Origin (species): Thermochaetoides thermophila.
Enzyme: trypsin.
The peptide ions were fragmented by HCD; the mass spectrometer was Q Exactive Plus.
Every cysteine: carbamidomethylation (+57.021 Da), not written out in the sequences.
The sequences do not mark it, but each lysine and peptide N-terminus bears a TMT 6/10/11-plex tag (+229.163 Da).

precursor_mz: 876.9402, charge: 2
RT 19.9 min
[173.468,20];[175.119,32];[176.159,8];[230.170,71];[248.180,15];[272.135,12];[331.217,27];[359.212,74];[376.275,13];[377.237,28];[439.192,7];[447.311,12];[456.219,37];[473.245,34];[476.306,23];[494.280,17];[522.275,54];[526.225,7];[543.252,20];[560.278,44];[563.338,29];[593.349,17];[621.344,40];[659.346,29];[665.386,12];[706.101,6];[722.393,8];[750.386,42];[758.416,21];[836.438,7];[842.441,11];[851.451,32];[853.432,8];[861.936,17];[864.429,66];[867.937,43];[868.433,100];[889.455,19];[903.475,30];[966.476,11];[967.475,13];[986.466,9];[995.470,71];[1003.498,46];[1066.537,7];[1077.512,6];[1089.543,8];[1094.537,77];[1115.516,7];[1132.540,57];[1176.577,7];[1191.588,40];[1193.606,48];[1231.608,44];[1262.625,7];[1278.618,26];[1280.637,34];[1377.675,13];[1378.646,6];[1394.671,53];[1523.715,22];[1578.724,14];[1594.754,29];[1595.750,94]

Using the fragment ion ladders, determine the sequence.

Converting the precursor at m/z 876.9402 (2+) to neutral mass gives 1751.866 Da.

y ions in order from the C-terminus, measured from water plus a proton (19.018):
y1 175.119: +156.101 = R
y(n) 473.245: +298.126 = an open gap
y(n) 560.278: +87.033 = S
y(n) 659.346: +99.068 = V
y(n) 758.416: +99.070 = V
y(n) 889.455: +131.039 = M
y(n) 1003.498: +114.043 = N
y(n) 1132.540: +129.042 = E
y(n) 1231.608: +99.068 = V
y(n) 1394.671: +163.063 = Y
Gap from the last y ion to MH+: 358.20 = E with the terminal +229.16

b series, read from the N-terminus, starting from a proton (1.007):
b1 359.212: +358.205 = E with the terminal +229.16
b2 522.275: +163.063 = Y
b3 621.344: +99.069 = V
b4 750.386: +129.042 = E
b5 864.429: +114.043 = N
b6 995.470: +131.041 = M
b7 1094.537: +99.067 = V
b8 1193.606: +99.069 = V
b9 1280.637: +87.031 = S

These steps get as far as EYVENMVVS[298.126]R, leaving the gaps open.

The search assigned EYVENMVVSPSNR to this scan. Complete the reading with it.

PSN weighs 298.128, for the gap of 298.126.
Whole peptide: calculated 1751.872 Da, measured 1751.866.

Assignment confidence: very strong, 99%
Peaks accounted for: {"y1": 175.12, "intact tag": 230.17, "y2-NH3": 272.14, "a1": 331.22, "b1": 359.21, "y4-NH3": 456.22, "y4": 473.25, "a2": 494.28, "b2": 522.28, "y5-NH3": 543.25, "y5": 560.28, "a3": 593.35, "b3": 621.34, "y6": 659.35, "a4": 722.39, "b4": 750.39, "y7": 758.42, "a5": 836.44, "b5": 864.43, "parent-H2O^2": 867.94, "parent-NH3^2": 868.43, "y8": 889.46, "a6": 967.48, "y9-NH3": 986.47, "b6": 995.47, "y9": 1003.50, "a7": 1066.54, "b7-NH3": 1077.51, "b7": 1094.54, "y10-NH3": 1115.52, "y10": 1132.54, "b8-NH3": 1176.58, "b8": 1193.61, "y11": 1231.61, "b9-H2O": 1262.63, "b9": 1280.64, "y12": 1394.67}